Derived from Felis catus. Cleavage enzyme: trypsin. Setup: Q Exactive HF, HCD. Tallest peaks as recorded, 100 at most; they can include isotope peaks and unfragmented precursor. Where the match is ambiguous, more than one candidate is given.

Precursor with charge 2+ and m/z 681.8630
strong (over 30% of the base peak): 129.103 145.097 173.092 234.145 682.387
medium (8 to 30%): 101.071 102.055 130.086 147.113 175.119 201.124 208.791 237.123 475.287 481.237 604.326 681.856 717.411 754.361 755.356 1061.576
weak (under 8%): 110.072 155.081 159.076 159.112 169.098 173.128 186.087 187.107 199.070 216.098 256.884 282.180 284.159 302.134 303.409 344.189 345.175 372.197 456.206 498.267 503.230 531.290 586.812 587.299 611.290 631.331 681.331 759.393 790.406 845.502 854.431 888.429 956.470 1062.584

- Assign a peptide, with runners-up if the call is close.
  TAESEKLELQSK (firm)

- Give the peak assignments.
  101.071 [immonium Q] | 102.055 [immonium E] | 129.103 [y1-H2O+] | 130.086 [y1-NH3+] | 145.097 [a2+] | 147.113 [y1+] | 155.081 [b2-H2O+] | 173.092 [b2+] | 216.098 [int QS] | 234.145 [y2+] | 302.134 [b3+] | 344.189 [y3-H2O+] | 345.175 [y3-NH3+] | 475.287 [y4+] | 531.290 [y9++] | 586.812 [y10-H2O++] | 587.299 [y5-NH3+] | 604.326 [y5+] | 631.331 [y11++] | 681.856 [precursor++] | 717.411 [y6+] | 759.393 [b7+] | 845.502 [y7+] | 888.429 [b8+] | 1061.576 [y9+] | 1062.584 [y9+ isotope]